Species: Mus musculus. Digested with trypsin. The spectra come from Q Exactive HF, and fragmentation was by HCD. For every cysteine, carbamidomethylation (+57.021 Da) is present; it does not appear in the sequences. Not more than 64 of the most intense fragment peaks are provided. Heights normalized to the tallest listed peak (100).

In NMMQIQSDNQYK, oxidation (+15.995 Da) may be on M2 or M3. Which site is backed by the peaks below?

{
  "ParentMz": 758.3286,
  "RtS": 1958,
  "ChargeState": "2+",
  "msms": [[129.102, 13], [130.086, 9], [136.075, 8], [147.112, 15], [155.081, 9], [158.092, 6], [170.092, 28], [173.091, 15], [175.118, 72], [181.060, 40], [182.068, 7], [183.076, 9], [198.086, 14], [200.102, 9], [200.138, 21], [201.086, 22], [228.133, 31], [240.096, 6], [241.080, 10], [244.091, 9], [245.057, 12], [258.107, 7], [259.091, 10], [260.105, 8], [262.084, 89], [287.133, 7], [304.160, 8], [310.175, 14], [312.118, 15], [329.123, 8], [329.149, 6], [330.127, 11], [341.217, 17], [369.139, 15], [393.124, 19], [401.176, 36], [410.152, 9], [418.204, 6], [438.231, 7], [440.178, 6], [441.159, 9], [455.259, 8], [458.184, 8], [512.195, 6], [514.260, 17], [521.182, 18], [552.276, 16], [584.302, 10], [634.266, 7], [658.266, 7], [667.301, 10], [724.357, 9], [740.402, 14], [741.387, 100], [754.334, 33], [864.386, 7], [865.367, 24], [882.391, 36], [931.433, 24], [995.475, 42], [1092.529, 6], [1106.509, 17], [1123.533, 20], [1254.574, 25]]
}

M2, not M3, is consistent with b2 at 262.084 and y10 at 1254.574. Site: M2. Peptide: NM[Oxidation]MQIQSDNQYK.

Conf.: 0.99
Peak annotations: 129.102 (y1-18) | 130.086 (y1-17) | 136.075 (imm(Y)) | 147.112 (y1) | 198.086 (b2-64) | 245.057 (b2-17) | 262.084 (b2) | 310.175 (y2) | 393.124 (b3) | 438.231 (y3) | 521.182 (b4) | 552.276 (y4) | 634.266 (b5) | 667.301 (y5) | 754.334 (y6) | 864.386 (y7-18) | 865.367 (y7-17) | 882.391 (y7) | 995.475 (y8) | 1106.509 (y9-17) | 1123.533 (y9) | 1254.574 (y10)